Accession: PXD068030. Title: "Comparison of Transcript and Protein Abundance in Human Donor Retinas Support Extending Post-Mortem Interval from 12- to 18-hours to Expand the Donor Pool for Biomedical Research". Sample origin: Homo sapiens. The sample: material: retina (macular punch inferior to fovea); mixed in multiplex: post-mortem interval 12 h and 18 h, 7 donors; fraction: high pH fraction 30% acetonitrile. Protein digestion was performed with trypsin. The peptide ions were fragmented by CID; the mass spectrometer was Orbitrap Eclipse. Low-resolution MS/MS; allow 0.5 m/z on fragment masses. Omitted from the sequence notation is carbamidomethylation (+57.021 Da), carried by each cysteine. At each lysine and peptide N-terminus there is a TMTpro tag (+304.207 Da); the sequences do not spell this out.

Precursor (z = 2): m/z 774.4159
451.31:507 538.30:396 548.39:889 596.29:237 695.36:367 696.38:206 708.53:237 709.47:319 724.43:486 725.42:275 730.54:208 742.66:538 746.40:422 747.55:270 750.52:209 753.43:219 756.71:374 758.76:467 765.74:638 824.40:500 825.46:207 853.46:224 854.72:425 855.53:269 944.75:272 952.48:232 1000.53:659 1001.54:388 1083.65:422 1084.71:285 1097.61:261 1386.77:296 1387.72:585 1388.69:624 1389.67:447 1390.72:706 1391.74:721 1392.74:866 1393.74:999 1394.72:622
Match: CMVEWSK, very high
Elemental formula: C56[13C]14H112N12[15N]4O18S2 | Precursor mass error: +2.5 ppm | Explained intensity: 30% | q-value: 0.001 | Order taken from the database: none
Fragment annotation: 451.31 [y1], 538.30 [y2], 596.29 [b2], 695.36 [b3], 696.38 [b3 13C], 724.43 [y3], 725.42 [y3 13C], 765.74 [precursor-H2O++], 824.40 [b4], 825.46 [b4 13C], 853.46 [y4], 952.48 [y5], 1083.65 [y6], 1084.71 [y6 13C], 1097.61 [b6]